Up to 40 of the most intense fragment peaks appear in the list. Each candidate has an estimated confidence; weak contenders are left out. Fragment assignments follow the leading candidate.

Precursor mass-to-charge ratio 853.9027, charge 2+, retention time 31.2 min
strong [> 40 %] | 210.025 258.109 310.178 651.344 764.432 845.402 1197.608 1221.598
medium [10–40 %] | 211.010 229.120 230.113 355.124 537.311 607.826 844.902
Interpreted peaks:
* 229.120 = int. DL
* 230.113 = a2
* 258.109 = b2
* 310.178 = y2
* 355.124 = b3-NH3
* 537.311 = y4
* 651.344 = y5
* 764.432 = y6
* 844.902 = prec-H2O^2+
* 845.402 = prec-NH3^2+
* 1221.598 = y10
Leading candidate: QENNDNDLINNLYK [very likely]
Bonds covered: 6 of 13
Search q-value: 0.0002
Observed mass: 1705.791 Da
Order taken from the database: Q1-E2, D5-L8, N11-L12, Y13-K14

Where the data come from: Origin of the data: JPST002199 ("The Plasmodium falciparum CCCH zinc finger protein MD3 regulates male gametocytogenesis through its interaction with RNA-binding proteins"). The enzyme used for digestion was trypsin. Method used for fragmentation: HCD.